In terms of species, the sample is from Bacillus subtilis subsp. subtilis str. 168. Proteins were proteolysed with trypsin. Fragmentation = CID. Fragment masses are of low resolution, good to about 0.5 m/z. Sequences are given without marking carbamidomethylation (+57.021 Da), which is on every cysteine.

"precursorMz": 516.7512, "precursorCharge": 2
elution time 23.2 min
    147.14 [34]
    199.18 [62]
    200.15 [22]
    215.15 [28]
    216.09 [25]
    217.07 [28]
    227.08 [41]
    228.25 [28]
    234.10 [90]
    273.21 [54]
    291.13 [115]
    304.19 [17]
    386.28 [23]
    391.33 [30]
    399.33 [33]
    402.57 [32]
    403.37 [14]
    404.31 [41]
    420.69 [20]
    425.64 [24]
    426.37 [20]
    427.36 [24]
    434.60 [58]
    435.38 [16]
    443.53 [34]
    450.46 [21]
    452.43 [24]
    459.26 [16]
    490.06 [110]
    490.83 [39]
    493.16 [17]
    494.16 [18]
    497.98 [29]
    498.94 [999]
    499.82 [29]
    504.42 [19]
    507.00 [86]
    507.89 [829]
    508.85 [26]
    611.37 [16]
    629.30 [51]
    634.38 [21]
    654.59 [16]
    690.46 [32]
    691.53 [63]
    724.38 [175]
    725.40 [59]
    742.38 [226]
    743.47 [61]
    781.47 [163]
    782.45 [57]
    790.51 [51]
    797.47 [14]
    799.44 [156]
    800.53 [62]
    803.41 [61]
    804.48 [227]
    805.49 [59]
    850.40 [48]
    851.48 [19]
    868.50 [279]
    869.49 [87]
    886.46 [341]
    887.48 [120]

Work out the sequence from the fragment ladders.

The precursor ion (m/z 516.7512, charge 2+) has a neutral mass of 1031.488 Da.

y series, read from the C-terminus, beginning at water plus a proton (19.018):
y1 147.14: +128.12 = K/Q
y2 234.10: +86.96 = S
y3 291.13: +57.03 = G
y4 404.31: +113.18 = L/I
y6 634.38: +230.07 = a mass that would fit D + D, or E + T, or M + V
y7 790.51: +156.13 = R
From the last y ion to the whole peptide (MH+): 241.99 = a mass that would fit E + L/I, or K/Q + N

The b-ion series, read from the N-terminus, with a start of 1.007 (one proton):
b(n) 399.33: +398.32 = a gap that this step does not resolve
b(n) 629.30: +229.97 = a mass that would fit D + D, or E + T, or M + V
b(n) 742.38: +113.08 = L/I
b(n) 799.44: +57.06 = G
b(n) 886.46: +87.02 = S
Delta mass, final b ion to full peptide (MH+ minus water): 128.02 = K/Q

From these steps alone: [241.99]R[229.97]LGS(K/Q). L stands for leucine or isoleucine, which have the same mass.

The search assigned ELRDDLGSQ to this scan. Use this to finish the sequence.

Gap 241.99 -> EL (242.127)
Gap 229.97 -> DD (230.054)
Peptide mass: 1031.488 Da (calculated).

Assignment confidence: 99%
Annotation:
y1 147.14
y2 234.10
y3 291.13
y4 404.31
y6 634.38
y7 790.51
b3 399.33
b5 629.30
b6 742.38
b7 799.44
b8 886.46
y2-17 217.07
y3-18 273.21
y4-18 386.28
b6-18 724.38
b7-18 781.47
b8-18 868.50
a2 215.15
prec-18^2+ 507.89
b6 13C 743.47
b7 13C 800.53
b8-18 13C 869.49
b8 13C 887.48